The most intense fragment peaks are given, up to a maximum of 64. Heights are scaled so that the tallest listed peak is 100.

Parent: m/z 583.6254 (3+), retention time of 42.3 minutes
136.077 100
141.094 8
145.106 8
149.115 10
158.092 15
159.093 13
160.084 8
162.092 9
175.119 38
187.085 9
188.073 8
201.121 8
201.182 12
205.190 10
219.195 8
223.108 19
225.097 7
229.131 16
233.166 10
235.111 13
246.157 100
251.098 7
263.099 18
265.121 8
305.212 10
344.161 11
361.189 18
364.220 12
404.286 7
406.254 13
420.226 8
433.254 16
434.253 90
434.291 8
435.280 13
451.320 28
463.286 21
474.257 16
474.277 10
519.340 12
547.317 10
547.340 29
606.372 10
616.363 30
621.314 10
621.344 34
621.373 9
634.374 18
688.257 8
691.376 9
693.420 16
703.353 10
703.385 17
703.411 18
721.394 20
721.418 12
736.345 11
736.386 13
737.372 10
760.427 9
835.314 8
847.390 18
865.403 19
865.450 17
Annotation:
- y1, 175.119
- y2, 246.157
- y3, 361.189
- y5, 621.344
- y7, 865.403
- b1, 434.253
- b2, 547.340
- b3, 634.374
- b4, 721.394
- y1-NH3, 158.092
- y2-NH3, 229.131
- y3-NH3, 344.161
- y7-H2O, 847.390
- b3-H2O, 616.363
- b4-H2O, 703.385
- a1, 406.254
- a2, 519.340
- a3, 606.372
- imm(Y), 136.077
- tag ion, 305.212
Candidates, best first: {"[iTRAQ8plex]-ELSSYEDFLDAR": "near certain, 99%"}
Modifications: an iTRAQ 8-plex tag on the N-terminus
Molecular formula: C70[13C]7H117N18[15N]O27
Monoisotopic mass: 1747.8571 Da
Precursor error: -1.6 ppm
Matched intensity: 55%
Backbone bonds with an ion: 9 of 11
From protein: Leucyl and cystinyl aminopeptidase (LNPEP, A0ABI7WLQ8)
Protein's organism: Felis catus
Observed mass: 1747.854 Da

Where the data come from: This sample is of Felis catus origin. Tissue lysed in urea/thiourea, trypsin digestion, 8-plex iTRAQ labelling, SCX into 20 fractions, nanoLC on C18, TripleTOF 5600 data-dependent acquisition. Experimental condition: time: 7 days post-infection. The proteins underwent trypsin digestion. Data were collected on TripleTOF 5600.